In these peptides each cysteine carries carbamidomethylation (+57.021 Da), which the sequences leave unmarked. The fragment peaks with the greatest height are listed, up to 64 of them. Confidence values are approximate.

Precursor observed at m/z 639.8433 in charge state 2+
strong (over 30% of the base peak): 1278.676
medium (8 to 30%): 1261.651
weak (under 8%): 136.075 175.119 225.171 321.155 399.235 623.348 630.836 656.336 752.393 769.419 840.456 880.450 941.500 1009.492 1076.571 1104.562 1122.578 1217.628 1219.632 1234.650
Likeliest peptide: ARLEGEIATYR (strong, 90%)
Elemental formula: C55H91N17O18 | Calculated mass: 1277.6728 Da | Mass error: -0.6 ppm | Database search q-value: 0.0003 | Stretches of unproven order: A1-G5
Matched peaks: 136.075 [immonium Y], 175.119 [y1], 321.155 [y2-NH3], 623.348 [y5], 630.836 [precursor-H2O++], 656.336 [b6], 752.393 [y6], 769.419 [b7], 840.456 [b8], 941.500 [b9], 1076.571 [a10], 1104.562 [b10], 1278.676 [precursor]

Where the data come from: Recorded for this sample: material: cells. Proteins were subjected to digestion with trypsin. Recorded on Orbitrap Fusion Lumos.